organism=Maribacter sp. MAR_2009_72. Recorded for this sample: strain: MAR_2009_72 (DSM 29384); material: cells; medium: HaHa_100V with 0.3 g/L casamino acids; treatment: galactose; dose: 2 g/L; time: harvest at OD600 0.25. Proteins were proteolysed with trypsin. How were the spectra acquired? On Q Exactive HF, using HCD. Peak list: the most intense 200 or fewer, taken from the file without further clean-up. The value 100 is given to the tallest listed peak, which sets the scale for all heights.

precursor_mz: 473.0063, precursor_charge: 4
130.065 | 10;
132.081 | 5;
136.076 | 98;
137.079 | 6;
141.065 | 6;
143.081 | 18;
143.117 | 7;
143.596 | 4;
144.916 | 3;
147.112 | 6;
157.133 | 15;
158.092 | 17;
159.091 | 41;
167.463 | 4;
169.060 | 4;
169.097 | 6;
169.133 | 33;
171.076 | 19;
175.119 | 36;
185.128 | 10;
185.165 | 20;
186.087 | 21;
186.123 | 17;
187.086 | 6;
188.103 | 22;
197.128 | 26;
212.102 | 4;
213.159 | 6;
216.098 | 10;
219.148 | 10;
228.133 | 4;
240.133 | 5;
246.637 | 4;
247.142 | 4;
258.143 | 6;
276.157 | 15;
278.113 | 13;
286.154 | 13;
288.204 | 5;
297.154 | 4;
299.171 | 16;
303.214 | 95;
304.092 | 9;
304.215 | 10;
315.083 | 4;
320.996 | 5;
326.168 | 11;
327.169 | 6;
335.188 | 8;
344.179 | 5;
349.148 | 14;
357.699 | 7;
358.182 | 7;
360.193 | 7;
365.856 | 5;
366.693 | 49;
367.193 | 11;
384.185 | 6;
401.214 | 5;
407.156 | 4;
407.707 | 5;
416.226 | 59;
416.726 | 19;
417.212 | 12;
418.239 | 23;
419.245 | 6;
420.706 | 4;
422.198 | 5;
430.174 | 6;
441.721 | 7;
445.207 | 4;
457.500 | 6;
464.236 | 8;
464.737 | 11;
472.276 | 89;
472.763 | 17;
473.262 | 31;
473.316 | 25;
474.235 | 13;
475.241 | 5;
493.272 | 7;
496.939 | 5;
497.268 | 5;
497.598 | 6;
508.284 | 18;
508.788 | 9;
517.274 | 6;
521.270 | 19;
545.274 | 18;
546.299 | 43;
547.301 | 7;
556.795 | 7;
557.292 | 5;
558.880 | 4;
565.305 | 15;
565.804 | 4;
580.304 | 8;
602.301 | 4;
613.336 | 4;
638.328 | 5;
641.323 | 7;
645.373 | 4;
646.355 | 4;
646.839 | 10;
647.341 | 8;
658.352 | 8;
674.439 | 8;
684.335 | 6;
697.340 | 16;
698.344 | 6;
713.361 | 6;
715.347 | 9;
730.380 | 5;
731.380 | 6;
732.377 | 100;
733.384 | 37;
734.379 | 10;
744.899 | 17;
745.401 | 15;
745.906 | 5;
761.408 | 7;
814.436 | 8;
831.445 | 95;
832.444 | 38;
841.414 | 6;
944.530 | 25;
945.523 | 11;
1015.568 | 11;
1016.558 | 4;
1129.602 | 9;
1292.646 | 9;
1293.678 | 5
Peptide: NTGKPVYNAIVWQDKR
How sure: 0.99
Other candidates: none
Monoisotopic mass: 1887.9955 Da; Precursor mass error: +0.3 ppm; Share of listed intensity explained: 69%; Bond coverage: 12 of 15; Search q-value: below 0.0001; Measured neutral mass: 1887.996 Da; Order taken from the database: N1-T2, G3-K4, P5-V6
Annotation: 732.38 y5+, 136.08 immonium Y, 303.21 y2+, 831.45 y6+, 416.23 y6++, 366.69 y5++, 546.30 y4+, 159.09 immonium W, 832.44 y6+ iso1, 733.38 y5+ iso1, 175.12 y1+, 169.13 internal PV-CO, 197.13 internal PV, 944.53 y7+, 418.24 y3+, 188.10 a2+, 186.09 internal NA, 185.17 internal IV-CO, 416.73 y6++ iso1, 521.27 b10-NH3++, 508.28 y8++, 545.27 internal PVYNA, 744.90 y12++, 158.09 y1-NH3+, 186.12 internal GK, 299.17 b6++, 157.13 internal AI-CO, 745.40 y12++ iso1, 565.31 y9++, 349.15 internal YNA, 278.11 internal YN, 286.15 internal VW, 474.24 internal PVYN, 367.19 y5++ iso1, 1015.57 y8+, 185.13 internal AI, 304.22 y2+ iso1, 646.84 y10++, 216.10 b2+, 1129.60 y9+, 508.79 y8++ iso1, 715.35 y5-NH3+, 464.24 b9-H2O++, 580.30 b6-NH3+, 658.35 internal PVYNAI, 647.34 y10++ iso1, 360.19 internal PVY, 358.18 y5-NH3++, 556.80 y9-NH3++, 547.30 y4+ iso1, 419.25 y3+ iso1, 384.19 b4-NH3+, 213.16 internal IV, 430.17 internal WQD, 137.08 immonium Y iso1, 745.91 y12++ iso2, 496.94 y12+++, 638.33 y10-NH3++, 557.29 y9-NH3++ iso1, 475.24 internal PVYN iso1, 401.21 b4+, 565.80 y9++ iso1, 143.60 y2-NH3++